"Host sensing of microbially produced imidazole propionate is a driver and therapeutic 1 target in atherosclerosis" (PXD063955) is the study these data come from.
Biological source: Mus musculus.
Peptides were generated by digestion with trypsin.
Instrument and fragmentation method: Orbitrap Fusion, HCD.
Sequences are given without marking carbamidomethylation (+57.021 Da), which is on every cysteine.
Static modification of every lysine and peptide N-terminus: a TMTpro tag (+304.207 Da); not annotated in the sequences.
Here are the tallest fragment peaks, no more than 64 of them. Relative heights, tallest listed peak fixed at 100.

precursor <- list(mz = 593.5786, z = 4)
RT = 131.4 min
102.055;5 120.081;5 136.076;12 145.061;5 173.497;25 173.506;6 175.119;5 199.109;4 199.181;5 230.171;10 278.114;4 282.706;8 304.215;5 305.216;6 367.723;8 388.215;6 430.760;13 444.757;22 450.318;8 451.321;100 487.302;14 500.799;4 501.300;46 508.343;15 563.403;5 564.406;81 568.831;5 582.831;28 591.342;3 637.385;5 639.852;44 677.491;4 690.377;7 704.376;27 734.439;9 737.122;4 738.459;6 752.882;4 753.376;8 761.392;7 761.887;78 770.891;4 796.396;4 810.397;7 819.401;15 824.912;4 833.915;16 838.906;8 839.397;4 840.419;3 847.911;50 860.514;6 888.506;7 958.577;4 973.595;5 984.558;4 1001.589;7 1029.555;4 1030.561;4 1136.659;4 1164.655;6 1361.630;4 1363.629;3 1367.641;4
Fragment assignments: 451.321 = y1 | 564.406 = y2 | 282.706 = y2++ | 677.491 = y3 | 388.215 = b4++ | 888.506 = b5 | 444.757 = b5++ | 1001.589 = b6 | 501.300 = b6++ | 1164.655 = b7 | 582.831 = b7++ | 639.852 = b8++ | 704.376 = b9++ | 761.887 = b10++ | 819.401 = b11++ | 847.911 = b12++ | 984.558 = b6-NH3 | 752.882 = b10-H2O++ | 753.376 = b10-NH3++ | 810.397 = b11-H2O++ | 838.906 = b12-H2O++ | 839.397 = b12-NH3++ | 860.514 = a5 | 973.595 = a6 | 1136.659 = a7 | 278.114 = int(YN) | 102.055 = imm. E | 136.076 = imm. Y | 305.216 = cleaved tag
Peptide: RGPCIIYNEDN(deam)GIIK, very high, 98%
Mods: deamidation on N11; Chemical formula: C92[13C]14H173N23[15N]4O31S; Monoisotopic mass: 2370.2863 Da; Error: -0.4 ppm; Share of listed intensity explained: 72%; Backbone bonds with an ion: 11 of 14; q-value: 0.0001; Source protein: Large ribosomal subunit protein uL4 (Rpl4, Q9D8E6); Protein positions: 205-219; Taxon: Mus musculus; Observed mass: 2370.285 Da